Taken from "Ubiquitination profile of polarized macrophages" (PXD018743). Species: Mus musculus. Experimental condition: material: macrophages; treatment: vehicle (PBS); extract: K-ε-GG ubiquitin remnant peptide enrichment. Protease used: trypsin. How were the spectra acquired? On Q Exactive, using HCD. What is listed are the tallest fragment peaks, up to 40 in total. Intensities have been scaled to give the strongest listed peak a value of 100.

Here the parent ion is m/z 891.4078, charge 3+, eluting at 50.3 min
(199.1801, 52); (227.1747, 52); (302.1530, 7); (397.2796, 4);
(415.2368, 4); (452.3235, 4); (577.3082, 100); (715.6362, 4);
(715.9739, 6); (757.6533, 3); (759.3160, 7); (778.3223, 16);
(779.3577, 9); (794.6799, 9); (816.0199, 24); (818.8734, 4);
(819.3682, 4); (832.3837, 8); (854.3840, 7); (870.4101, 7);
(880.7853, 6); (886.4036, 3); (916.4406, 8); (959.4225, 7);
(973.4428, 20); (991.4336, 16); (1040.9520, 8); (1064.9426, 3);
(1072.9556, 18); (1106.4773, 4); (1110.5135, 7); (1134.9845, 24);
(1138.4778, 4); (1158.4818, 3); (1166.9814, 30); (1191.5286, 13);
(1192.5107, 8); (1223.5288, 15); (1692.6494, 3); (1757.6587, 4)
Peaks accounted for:
577.3082 → y5
779.3577 → y7
916.4406 → y8
973.4428 → y9
1110.5135 → y10
818.8734 → y14(2+)
854.3840 → y15(2+)
991.4336 → y17(2+)
1072.9556 → y18(2+)
1138.4778 → y19(2+)
1166.9814 → y20(2+)
778.3223 → y20(3+)
1223.5288 → y21(2+)
816.0199 → y21(3+)
227.1747 → b2
397.2796 → b4
959.4225 → y17-CH4SO(2+)
1040.9520 → y18-CH4SO(2+)
1106.4773 → y19-CH4SO(2+)
1134.9845 → y20-CH4SO(2+)
1158.4818 → y20-NH3(2+)
1191.5286 → y21-CH4SO(2+)
199.1801 → a2
302.1530 → int IGM
415.2368 → int LIGM
819.3682 → y14(2+) M+1
Hits:
1. ILIGMYNC(+57.02)AHEM(+15.99)LHGHSDPSFAR [very strong]
Modifications: carbamidomethylation on C8 and oxidation on M12; Calculated monoisotopic mass: 2671.2094 Da; Error: -2.9 ppm; Explained intensity: 86%; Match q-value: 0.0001; Protein: Nck-associated protein 1-like (Nckap1l, Q8K1X4); Protein positions: 153-175; Precursor neutral mass: 2671.202 Da; Order taken from the database: N7-C8, H10-L13, S17-D18, P19-R23